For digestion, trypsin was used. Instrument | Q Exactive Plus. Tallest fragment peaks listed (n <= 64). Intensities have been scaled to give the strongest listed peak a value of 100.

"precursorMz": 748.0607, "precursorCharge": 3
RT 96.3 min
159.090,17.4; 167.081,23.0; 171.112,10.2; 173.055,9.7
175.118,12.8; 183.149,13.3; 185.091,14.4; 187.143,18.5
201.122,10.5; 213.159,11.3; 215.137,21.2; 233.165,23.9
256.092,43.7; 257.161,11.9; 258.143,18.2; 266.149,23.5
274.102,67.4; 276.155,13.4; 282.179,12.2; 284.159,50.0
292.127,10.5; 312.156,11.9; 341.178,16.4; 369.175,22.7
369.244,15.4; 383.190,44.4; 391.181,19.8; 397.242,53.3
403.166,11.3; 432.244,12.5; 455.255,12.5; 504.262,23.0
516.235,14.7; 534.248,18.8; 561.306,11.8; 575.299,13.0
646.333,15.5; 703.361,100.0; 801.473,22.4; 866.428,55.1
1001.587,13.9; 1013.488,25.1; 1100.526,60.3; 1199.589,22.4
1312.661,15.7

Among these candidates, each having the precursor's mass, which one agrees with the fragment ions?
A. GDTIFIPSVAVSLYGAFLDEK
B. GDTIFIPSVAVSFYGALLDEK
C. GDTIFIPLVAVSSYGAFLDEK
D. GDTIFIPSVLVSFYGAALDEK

D, which is GDTIFIPSVLVSFYGAALDEK. Matching b and y ions: 7 for A, 7 for B, 6 for C and 14 for D.

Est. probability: 99%
Peak annotations: y2 at 276.155; y3 at 391.181; y4 at 504.262; y5 at 575.299; y6 at 646.333; y7 at 703.361; y8 at 866.428; y9 at 1013.488; y10 at 1100.526; y11 at 1199.589; y12 at 1312.661; b2 at 173.055; b3 at 274.102; b5 at 534.248; y2-H2O at 258.143; b3-H2O at 256.092; b4-H2O at 369.175; b5-H2O at 516.235; PS-H2O internal at 167.081; PS internal at 185.091; TI-CO internal at 187.143; VL internal at 213.159; TI internal at 215.137; PSV-H2O internal at 266.149; PSV internal at 284.159; YGA internal at 292.127; IPSV internal at 397.242